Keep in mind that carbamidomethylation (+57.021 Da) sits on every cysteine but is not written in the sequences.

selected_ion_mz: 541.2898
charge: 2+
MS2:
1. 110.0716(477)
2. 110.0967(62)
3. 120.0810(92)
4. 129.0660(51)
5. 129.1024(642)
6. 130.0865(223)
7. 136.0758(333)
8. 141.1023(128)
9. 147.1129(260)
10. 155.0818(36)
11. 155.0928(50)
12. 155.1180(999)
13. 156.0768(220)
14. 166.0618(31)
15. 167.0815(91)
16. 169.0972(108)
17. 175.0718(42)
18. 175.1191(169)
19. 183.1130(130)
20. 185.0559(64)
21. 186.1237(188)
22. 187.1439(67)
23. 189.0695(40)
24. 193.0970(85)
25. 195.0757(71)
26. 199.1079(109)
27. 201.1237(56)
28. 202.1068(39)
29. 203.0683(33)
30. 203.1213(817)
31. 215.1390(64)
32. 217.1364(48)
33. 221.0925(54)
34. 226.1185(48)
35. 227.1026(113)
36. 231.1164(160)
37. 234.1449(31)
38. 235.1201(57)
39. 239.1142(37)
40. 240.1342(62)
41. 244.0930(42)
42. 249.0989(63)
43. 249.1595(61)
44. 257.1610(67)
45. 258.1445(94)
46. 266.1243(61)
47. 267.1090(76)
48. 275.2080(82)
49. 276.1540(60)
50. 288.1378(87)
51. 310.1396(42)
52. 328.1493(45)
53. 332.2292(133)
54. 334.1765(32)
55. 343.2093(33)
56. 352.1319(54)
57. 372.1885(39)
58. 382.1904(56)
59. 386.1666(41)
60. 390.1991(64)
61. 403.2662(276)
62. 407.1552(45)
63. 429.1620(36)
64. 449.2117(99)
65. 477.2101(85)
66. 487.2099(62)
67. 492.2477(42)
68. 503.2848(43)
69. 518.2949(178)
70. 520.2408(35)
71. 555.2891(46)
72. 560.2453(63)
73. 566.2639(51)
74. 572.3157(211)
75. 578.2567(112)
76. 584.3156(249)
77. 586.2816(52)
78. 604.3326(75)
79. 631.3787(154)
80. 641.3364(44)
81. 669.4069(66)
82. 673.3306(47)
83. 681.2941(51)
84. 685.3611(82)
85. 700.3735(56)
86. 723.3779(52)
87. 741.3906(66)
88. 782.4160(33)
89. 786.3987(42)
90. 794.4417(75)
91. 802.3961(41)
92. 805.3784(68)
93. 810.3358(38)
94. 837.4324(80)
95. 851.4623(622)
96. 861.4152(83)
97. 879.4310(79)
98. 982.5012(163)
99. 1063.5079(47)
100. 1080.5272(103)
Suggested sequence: VMGYIDAGKK
Estimated probability: 0.99
Modifications: none | Calculated monoisotopic mass: 1080.5638 Da | Error: +1.2 ppm | Explained intensity: 39% | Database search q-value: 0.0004 | Residues whose order the peaks leave open: none
Explained peaks: 203.1213 -> a2, 129.1024 -> y1-H2O, 851.4623 -> y8, 136.0758 -> imm. Y, 403.2662 -> y4, 147.1129 -> y1, 130.0865 -> y1-NH3, 518.2949 -> y5, 982.5012 -> y9, 231.1164 -> b2, 631.3787 -> y6, 332.2292 -> y3, 288.1378 -> b3, 275.2080 -> y2, 794.4417 -> y7, 257.1610 -> internal AGK, 352.1319 -> internal MGY, 244.0930 -> internal DAG, 372.1885 -> internal DAGK, 334.1765 -> internal GYI

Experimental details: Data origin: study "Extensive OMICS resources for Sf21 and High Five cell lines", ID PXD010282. The study covers Spodoptera frugiperda and Trichoplusia ni. The proteins had been digested by trypsin. Fragment m/z values are singly charged equivalents where a charge could be assigned, and as recorded otherwise.